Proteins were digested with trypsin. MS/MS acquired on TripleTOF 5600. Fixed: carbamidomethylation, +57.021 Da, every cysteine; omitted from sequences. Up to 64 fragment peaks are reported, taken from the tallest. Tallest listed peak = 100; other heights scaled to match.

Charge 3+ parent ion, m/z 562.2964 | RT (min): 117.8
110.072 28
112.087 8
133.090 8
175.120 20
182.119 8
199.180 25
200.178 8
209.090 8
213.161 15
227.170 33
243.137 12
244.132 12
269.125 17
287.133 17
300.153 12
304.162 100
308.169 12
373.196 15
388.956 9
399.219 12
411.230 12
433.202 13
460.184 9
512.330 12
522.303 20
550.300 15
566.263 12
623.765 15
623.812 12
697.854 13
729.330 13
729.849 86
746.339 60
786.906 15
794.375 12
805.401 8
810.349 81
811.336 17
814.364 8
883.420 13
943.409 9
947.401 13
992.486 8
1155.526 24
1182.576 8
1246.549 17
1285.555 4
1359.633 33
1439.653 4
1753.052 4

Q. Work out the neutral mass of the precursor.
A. Result 1683.867 Da; calc: (m/z − 1.00728) × 3.

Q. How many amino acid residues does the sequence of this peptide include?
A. It contains 14 residues.

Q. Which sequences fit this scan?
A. ILVIEGLHPM(ox)FDER (very strong)

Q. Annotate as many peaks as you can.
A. 175.12 (y1); 304.16 (y2); 566.26 (y4); 810.35 (y6); 947.40 (y7); 1246.55 (y10); 1359.63 (y11); 729.85 (y12^2+); 287.13 (y2-17); 697.85 (y12-64^2+); 199.18 (a2); 213.16 (int. LV); 300.15 (int. IEG); 308.17 (int. GLH); 110.07 (H immonium); 112.09 (R-17 immonium)

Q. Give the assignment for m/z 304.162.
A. The ion y2 accounts for m/z 304.162: the last 2 residues (ER), charge 1+.